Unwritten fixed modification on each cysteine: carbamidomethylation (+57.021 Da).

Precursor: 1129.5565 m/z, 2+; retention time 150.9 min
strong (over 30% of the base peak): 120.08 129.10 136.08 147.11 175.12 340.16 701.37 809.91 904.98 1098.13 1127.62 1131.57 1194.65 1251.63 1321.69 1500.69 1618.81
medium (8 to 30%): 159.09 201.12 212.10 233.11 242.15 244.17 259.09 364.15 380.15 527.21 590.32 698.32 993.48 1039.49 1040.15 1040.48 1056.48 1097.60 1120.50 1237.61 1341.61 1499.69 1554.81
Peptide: YSEFLPSM[+15.9949]QSAQGLITQVDK
Match confidence: probable, 90%
Mods: oxidation on M8 | Molecular formula: C99H156N24O34S | Calculated monoisotopic mass: 2257.0936 Da | Explained intensity: 27% | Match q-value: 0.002 | Protein: Centromere/kinetochore protein zw10 homolog (ZW10, O43264) | Residues: 46-65 | Organism: Homo sapiens | Neutral mass: 2257.098 Da | Order not fixed by the main ion series: Y1-E3, P6-I15, T16-D19
Identified fragments: 1618.81 is y15+; 120.08 is F immonium; 809.91 is y15++; 136.08 is Y immonium; 147.11 is y1+; 129.10 is y1-H2O+; 1554.81 is y15-CH4SO+; 590.32 is y5+; 364.15 is internal SEF; 527.21 is b4+; 380.15 is b3+

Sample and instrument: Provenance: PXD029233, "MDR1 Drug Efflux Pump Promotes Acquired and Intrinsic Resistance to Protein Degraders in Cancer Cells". Species sampled: Homo sapiens. Sample details: strain: SUM159; material: cancer cells; resistance: MZ1-resistant; extract: total proteome. The proteins were cleaved with trypsin. Fragment ions were generated by HCD.